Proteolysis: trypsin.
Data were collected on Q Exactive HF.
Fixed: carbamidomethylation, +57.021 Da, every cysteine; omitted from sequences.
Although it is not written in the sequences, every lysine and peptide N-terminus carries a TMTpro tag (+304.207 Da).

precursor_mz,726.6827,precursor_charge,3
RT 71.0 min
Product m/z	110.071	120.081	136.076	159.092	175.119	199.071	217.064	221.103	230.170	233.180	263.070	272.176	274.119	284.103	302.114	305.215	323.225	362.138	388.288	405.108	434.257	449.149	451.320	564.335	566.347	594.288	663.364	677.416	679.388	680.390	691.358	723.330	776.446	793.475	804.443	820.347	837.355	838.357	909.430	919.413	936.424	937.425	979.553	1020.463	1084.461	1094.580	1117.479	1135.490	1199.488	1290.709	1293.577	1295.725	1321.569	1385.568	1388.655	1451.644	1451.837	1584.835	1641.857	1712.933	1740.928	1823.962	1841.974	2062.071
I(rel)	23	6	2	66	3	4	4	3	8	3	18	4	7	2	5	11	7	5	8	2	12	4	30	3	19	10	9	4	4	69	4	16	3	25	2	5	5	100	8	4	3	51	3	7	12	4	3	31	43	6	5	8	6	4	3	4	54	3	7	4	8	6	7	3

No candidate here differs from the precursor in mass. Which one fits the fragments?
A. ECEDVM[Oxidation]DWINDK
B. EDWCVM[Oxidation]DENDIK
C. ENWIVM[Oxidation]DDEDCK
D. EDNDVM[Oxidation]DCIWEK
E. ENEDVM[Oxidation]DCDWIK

A, that is, ECEDVM[Oxidation]DWINDK.

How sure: 0.99
Annotation:
159.09: Imm-W
263.07: internal M[Oxidation]D
274.12: internal DW-CO
302.11: internal DW
305.22: cleaved tag
362.14: internal DVM[Oxidation]
405.11: internal CED
434.26: b1
449.15: internal M[Oxidation]DW
451.32: y1
566.35: y2
594.29: b2
663.36: y3-NH3
680.39: y3
723.33: b3
776.45: y4-NH3
793.48: y4
820.35: b4-H2O
838.36: b4
909.43: a5
919.41: b5-H2O
937.43: b5
979.55: y5
1020.46: b6-CH4SO
1084.46: b6
1094.58: y6
1135.49: b7-CH4SO
1199.49: b7
1321.57: b8-CH4SO
1385.57: b8